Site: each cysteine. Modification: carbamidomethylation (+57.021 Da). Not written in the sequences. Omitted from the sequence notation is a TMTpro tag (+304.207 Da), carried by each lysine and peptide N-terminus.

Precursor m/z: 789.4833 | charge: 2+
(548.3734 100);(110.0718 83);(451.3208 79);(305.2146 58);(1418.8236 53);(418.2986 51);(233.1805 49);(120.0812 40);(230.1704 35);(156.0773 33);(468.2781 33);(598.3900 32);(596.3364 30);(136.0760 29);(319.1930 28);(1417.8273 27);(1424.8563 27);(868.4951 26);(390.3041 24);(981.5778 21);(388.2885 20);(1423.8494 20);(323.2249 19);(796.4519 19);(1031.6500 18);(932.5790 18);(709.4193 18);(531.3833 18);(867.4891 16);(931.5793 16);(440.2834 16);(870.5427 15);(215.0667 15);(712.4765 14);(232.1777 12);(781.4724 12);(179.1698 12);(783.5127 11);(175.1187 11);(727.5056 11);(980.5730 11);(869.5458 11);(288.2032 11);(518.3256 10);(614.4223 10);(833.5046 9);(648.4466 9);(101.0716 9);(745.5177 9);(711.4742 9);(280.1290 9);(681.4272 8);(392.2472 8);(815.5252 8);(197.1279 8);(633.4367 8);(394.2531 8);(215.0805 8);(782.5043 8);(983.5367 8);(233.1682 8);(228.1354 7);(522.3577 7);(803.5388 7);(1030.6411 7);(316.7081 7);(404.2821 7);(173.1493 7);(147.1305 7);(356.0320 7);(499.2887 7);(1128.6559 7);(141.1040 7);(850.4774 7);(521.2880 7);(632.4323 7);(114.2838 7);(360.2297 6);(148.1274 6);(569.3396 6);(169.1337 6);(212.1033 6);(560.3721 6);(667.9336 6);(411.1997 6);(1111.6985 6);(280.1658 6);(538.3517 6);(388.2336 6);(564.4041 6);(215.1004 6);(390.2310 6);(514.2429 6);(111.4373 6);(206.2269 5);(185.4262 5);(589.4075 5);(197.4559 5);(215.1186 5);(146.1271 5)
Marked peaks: 451.3208 is y1 +K | 598.3900 is y2 +F | 711.4742 is y3 +I | 782.5043 is y4 +A | 869.5458 is y5 +S | 468.2781 is b1 +Y | 596.3364 is b2 +Q | 709.4193 is b3 +L | 796.4519 is b4 +S | 867.4891 is b5 +A | 980.5730 is b6 +I | 440.2834 is a1 | 681.4272 is a3 | 101.0716 is Imm-Q | 120.0812 is Imm-F | 136.0760 is Imm-Y | 305.2146 is whole tag
Rank 1: YQLSAIFK (0.99)
PTMs: only the fixed ones
Molecular formula: C63[13C]14H122N12[15N]4O18
Calculated monoisotopic mass: 1576.9474 Da
Mass error: +2.9 ppm
Intensity explained: 27%
Backbone bonds with an ion: 7 of 7
Measured neutral mass: 1576.952 Da

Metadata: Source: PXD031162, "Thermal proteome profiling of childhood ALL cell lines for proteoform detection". Sample species: Homo sapiens. The enzyme used for digestion was trypsin. The peptide ions were fragmented by HCD; the mass spectrometer was Q Exactive HF.